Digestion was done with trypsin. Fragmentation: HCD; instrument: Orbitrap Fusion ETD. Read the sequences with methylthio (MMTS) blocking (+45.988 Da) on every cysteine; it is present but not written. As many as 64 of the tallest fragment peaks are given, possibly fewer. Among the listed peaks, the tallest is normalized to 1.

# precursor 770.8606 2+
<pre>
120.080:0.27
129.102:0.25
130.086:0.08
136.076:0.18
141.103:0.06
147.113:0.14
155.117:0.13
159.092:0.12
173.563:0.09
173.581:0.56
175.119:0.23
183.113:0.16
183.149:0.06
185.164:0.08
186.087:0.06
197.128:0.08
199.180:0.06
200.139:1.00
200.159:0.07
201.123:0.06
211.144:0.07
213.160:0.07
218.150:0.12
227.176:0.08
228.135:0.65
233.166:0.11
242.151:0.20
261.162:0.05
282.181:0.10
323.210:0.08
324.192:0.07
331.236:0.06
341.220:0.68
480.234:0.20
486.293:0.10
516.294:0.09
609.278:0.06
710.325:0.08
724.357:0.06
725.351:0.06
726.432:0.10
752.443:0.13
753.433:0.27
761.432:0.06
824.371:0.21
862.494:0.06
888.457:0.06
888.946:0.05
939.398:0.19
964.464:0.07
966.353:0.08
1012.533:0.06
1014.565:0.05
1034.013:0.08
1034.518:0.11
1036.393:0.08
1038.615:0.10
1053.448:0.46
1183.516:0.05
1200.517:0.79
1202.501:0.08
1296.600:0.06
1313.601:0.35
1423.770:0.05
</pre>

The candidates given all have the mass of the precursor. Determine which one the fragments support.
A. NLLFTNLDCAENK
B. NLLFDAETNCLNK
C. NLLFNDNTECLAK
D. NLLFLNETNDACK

(C)
Series b and y, matched ions: 6 for A, 6 for B, 13 for C and 6 for D.

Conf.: confident
Fragment ions: y1 at 147.113, y2 at 218.150, y3 at 331.236, y4 at 480.234, y5 at 609.278, y6 at 710.325, y7 at 824.371, y8 at 939.398, y9 at 1053.448, y10 at 1200.517, y11 at 1313.601, b2 at 228.135, b3 at 341.220, y1-H2O at 129.102, y1-NH3 at 130.086, y2-NH3 at 201.123, b3-H2O at 323.210, b3-NH3 at 324.192, a2 at 200.139, LL-CO internal at 199.180, LL internal at 227.176, LF-CO internal at 233.166, LF internal at 261.162, F immonium at 120.080